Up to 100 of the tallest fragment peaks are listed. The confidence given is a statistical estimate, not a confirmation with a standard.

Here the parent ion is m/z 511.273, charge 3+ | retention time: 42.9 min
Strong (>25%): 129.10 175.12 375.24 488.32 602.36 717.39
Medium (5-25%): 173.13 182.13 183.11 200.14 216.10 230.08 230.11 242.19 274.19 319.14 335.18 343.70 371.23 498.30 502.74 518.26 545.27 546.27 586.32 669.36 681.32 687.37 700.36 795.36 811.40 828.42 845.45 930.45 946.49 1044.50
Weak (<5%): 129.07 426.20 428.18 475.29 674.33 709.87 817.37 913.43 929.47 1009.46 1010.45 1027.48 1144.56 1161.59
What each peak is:
175.12: y_1
274.19: y_2
375.24: y_3
488.32: y_4
602.36: y_5
717.39: y_6
845.45: y_7
946.49: y_8
1161.59: y_10
709.87: y_12++
242.19: b_2
371.23: b_3
586.32: b_5
687.37: b_6
930.45: b_8
1044.50: b_9
700.36: y_6-NH3
828.42: y_7-NH3
929.47: y_8-NH3
1144.56: y_10-NH3
669.36: b_6-H2O
335.18: b_6-H2O++
913.43: b_8-NH3
1027.48: b_9-NH3
216.10: int(SQ)
230.08: int(DN)
230.11: int(QT)
Best hit: LKESQTQDNITVR
Estimated confidence: secure
Modified residues: none
Formula: C63H110N20O24
Calculated monoisotopic mass: 1530.8002 Da
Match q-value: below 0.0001
Source protein: Regulator of nonsense transcripts 1 (UPF1, Q92900)
Residues: 320-332
Neutral mass: 1530.797 Da
Order not shown by the fragments: S4-Q5

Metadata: Biological source: Homo sapiens. Sample details: strain: MDA-MB-231; material: cell lysate; extract: RNA pull-down with biotinylated antisense probe, on-bead tryptic digest. The enzyme used for digestion was trypsin. Measured on Orbitrap Exploris 480 (HCD).